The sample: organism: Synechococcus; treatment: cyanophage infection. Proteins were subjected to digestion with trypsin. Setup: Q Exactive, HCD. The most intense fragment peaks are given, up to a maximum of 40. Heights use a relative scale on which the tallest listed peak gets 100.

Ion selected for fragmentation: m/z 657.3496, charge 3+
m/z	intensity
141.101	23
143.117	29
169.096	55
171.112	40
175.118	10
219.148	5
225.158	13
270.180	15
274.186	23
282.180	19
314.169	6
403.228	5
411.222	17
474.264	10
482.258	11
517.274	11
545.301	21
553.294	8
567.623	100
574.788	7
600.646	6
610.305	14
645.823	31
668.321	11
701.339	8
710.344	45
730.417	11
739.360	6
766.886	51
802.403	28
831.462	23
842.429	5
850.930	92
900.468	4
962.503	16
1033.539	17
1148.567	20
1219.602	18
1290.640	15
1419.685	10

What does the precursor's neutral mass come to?
Applying (m/z − 1.00728) × 3 yields 1969.027 Da.

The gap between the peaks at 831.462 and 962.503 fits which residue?
Gap of 131.041 observed, consistent with residue mass 131.040 for methionine (M).

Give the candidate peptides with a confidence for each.
GLVPAIEAADAMTK[Carbamidomethyl]AAEVR
Certainty: very likely

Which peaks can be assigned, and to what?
{"int. PA-CO": 141.101, "a2": 143.117, "int. PA": 169.096, "b2": 171.112, "y1": 175.118, "b3": 270.180, "y2": 274.186, "int. PAI": 282.180, "int. AIE": 314.169, "y3": 403.228, "int. PAIE": 411.222, "y4": 474.264, "int. PAIEA": 482.258, "y9++": 517.274, "y5": 545.301, "int. PAIEAA": 553.294, "y16+++": 567.623, "y10++": 574.788, "y17+++": 600.646, "y11++": 610.305, "y12++": 645.823, "y13-H2O++": 701.339, "y13++": 710.344, "y6": 730.417, "y14++": 766.886, "y15++": 802.403, "y7": 831.462, "y16++": 850.930, "y17++": 900.468, "y8": 962.503, "y9": 1033.539, "y10": 1148.567, "y11": 1219.602, "y12": 1290.640, "y13": 1419.685}